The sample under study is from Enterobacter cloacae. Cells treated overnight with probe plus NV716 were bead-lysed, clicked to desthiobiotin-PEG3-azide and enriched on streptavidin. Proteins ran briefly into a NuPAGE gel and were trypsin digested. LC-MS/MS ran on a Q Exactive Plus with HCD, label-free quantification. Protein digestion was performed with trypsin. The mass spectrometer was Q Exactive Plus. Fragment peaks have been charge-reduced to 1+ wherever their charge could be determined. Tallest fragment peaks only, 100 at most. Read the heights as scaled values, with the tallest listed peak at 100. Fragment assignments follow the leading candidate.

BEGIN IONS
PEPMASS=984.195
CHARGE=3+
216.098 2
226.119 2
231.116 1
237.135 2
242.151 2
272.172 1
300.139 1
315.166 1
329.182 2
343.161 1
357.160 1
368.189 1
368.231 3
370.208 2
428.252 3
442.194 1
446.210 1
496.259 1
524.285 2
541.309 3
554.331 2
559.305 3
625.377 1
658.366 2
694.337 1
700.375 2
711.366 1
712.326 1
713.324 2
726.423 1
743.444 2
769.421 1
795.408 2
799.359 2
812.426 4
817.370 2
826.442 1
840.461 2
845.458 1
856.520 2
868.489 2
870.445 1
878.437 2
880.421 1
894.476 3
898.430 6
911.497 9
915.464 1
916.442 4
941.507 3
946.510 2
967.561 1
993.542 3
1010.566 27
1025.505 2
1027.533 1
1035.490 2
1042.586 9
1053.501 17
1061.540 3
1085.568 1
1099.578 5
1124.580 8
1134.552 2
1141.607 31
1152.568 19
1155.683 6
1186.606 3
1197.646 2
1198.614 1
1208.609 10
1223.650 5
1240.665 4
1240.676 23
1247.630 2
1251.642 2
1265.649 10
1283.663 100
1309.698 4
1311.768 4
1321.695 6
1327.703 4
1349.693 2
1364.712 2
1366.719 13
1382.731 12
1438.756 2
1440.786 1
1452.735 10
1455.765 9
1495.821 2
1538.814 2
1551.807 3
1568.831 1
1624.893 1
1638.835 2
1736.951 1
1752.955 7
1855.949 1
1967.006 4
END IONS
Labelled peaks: 368.23 (y3 +HVL), 554.33 (y5 +SV), 726.42 (y7 +TA), 840.46 (y8 +N), 941.51 (y9 +T), 1099.58 (y11 +GT), 1186.61 (y12 +S), 1283.66 (y13 +P), 1382.73 (y14 +V), 1495.82 (y15 +L), 242.15 (b3 +GLA), 370.21 (b4 +Q), 541.31 (b5 +K[Carbamyl]), 812.43 (b8 +GDV), 911.50 (b9 +V), 1010.57 (b10 +V), 1141.61 (b11 +M), 1240.68 (b12 +V), 1327.70 (b13 +S), 1455.77 (b15 +GA), 1265.65 (y13-H2O), 1364.71 (y14-H2O), 524.29 (b5-NH3), 795.41 (b8-NH3), 894.48 (b9-NH3), 993.54 (b10-NH3), 1124.58 (b11-NH3), 1223.65 (b12-NH3), 1309.70 (b13-H2O), 1366.72 (b14-H2O), 946.51 (b20-NH3^2), 216.10 (internal TN), 231.12 (internal VM), 237.14 (internal VH), 315.17 (internal VSGA), 329.18 (internal SGAL), 343.16 (internal PSGT)
Best match: GLAQK[Carbamyl]GDVVVMVSGALVPSGTTNTASVHVL (probable, 85%); or anything else (unlikely, 15%)
PTMs: carbamylation on K5
Elemental formula: C127H216N36O42S
Bonds covered: 19 of 29
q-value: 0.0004
Observed mass: 2949.563 Da